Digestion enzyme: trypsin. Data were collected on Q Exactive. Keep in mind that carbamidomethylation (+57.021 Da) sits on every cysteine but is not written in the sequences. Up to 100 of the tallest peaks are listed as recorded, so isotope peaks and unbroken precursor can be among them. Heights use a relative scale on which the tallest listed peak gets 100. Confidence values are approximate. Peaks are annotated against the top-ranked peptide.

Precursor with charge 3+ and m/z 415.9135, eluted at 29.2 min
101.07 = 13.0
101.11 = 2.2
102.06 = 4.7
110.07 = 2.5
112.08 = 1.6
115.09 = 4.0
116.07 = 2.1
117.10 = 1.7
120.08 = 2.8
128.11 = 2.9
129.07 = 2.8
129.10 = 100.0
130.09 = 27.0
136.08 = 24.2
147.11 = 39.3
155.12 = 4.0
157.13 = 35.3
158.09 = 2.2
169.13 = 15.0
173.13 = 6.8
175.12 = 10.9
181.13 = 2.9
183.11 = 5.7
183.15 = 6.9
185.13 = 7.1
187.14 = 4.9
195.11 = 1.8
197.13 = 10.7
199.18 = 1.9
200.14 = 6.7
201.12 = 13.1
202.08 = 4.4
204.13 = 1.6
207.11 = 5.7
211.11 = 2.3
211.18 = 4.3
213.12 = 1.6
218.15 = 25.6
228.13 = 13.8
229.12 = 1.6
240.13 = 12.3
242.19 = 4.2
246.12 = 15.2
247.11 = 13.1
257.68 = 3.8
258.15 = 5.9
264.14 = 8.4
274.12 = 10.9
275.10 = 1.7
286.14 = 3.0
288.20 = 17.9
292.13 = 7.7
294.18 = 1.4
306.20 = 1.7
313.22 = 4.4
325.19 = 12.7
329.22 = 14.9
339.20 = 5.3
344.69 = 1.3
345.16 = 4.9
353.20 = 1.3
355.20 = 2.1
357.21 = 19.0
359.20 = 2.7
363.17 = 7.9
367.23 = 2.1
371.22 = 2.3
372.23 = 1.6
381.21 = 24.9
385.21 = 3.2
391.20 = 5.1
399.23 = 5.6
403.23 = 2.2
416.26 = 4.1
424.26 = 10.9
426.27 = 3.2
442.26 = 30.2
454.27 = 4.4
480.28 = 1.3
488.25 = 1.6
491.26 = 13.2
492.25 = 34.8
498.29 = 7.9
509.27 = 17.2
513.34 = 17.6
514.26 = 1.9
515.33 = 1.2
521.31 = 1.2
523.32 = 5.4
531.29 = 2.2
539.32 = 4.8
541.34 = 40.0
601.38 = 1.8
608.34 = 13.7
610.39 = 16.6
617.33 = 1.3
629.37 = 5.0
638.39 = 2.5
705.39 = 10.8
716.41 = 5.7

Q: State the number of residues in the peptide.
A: Length: 11 residues.

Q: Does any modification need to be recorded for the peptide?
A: The answer is no.

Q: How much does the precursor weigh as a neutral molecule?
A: 1244.719 Da, calculated as (m/z − 1.00728) × 3.

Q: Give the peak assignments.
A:
- y1, 147.11
- y2, 218.15
- y3, 381.21
- y4, 509.27
- y5, 608.34
- y6, 705.39
- y6 2+, 353.20
- y9 2+, 531.29
- b2, 185.13
- b3, 313.22
- b4, 442.26
- b5, 541.34
- b6, 638.39
- y1-H2O, 129.10
- y1-NH3, 130.09
- y2-H2O, 200.14
- y2-NH3, 201.12
- y4-H2O, 491.26
- y4-NH3, 492.25
- y6-NH3 2+, 344.69
- b4-H2O, 424.26
- b4-NH3 2+, 213.12
- b5-H2O, 523.32
- a2, 157.13
- a5, 513.34
- a6, 610.39
- int. VP-CO, 169.13
- int. VP, 197.13
- int. EV-H2O, 211.11
- int. VQ, 228.13
- int. EV, 229.12
- int. KE-H2O, 240.13
- int. IK, 242.19
- int. KE, 258.15
- int. QY-CO, 264.14
- int. QY, 292.13
- int. PVQ, 325.19
- int. KEV-H2O, 339.20
- int. KEV, 357.21
- int. QYA, 363.17
- int. VQY, 391.20
- int. KEVP, 454.27
- int. PVQY, 488.25
- imm. Q, 101.07
- imm. K, 101.11
- imm. E, 102.06
- imm. Y, 136.08

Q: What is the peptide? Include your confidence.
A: AIKEVPVQYAK (99%)